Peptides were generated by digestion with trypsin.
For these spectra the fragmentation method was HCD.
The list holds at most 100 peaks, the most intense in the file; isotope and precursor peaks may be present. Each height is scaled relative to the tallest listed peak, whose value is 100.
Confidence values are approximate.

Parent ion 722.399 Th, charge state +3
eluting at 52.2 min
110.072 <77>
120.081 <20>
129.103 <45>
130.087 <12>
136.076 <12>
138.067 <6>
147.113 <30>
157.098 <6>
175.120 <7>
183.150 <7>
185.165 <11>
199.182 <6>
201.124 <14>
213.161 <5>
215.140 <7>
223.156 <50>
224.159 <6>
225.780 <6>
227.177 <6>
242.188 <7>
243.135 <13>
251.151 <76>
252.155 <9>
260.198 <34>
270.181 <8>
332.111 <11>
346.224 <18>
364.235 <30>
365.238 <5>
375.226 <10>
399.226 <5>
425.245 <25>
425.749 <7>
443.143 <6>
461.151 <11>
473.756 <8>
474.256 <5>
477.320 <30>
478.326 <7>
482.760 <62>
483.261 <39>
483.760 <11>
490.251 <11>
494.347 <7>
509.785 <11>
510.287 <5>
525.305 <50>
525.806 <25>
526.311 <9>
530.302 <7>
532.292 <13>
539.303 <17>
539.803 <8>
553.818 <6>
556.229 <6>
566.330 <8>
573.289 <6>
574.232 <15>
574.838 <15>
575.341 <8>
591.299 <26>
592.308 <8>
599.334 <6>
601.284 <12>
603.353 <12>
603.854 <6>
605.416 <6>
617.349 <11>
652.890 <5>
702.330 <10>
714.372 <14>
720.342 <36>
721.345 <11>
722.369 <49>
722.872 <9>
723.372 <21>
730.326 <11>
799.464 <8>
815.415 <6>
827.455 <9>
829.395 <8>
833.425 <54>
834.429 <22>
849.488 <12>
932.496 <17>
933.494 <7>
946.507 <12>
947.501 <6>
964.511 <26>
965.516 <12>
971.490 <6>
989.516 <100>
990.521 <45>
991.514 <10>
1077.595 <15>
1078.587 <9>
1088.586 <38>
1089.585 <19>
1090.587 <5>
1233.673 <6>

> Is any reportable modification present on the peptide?
No, none to report.

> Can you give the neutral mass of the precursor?
2164.175 Da, i.e. (m/z − 1.00728) × 3.

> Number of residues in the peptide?
19 residues long.

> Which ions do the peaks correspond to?
mz,ion
147.113,y1
260.198,y2
375.226,y3
490.251,y4
591.299,y5
720.342,y6
833.425,y7
932.496,y8
989.516,y9
1088.586,y10
251.151,b2
364.235,b3
477.320,b4
605.416,b5
849.488,b7
425.245,b7++
964.511,b8
482.760,b8++
1077.595,b9
539.303,b9++
617.349,b11++
129.103,y1-H2O
130.087,y1-NH3
242.188,y2-H2O
573.289,y5-H2O
702.330,y6-H2O
815.415,y7-H2O
346.224,b3-H2O
946.507,b8-H2O
473.756,b8-H2O++
530.302,b9-H2O++
223.156,a2
157.098,int. VG
185.165,int. IV-CO
199.182,int. LI-CO
213.161,int. IV
215.140,int. LE-CO
227.177,int. LI
243.135,int. LE
270.181,int. IVG
332.111,int. TDD
399.226,int. GVLE
461.151,int. ETDD
110.072,H immonium
224.159,a2 isotope
252.155,b2 isotope
365.238,b3 isotope
425.749,b7++ isotope
474.256,b8-H2O++ isotope
478.326,b4 isotope
483.261,b8++ isotope
483.760,b8++ 2nd isotope
539.803,b9++ isotope
721.345,y6 isotope
834.429,y7 isotope
933.494,y8 isotope
965.516,b8 isotope
990.521,y9 isotope
1089.585,y10 isotope
1090.587,y10 2nd isotope

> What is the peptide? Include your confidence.
HLILKEDDIVGVLETDDIK [90%]

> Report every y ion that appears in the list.
y1, y2, y3, y4, y5, y6, y7, y8, y9 and y10.

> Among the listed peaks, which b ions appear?
b2, b3, b4, b5, b7, b8, b9 and b11.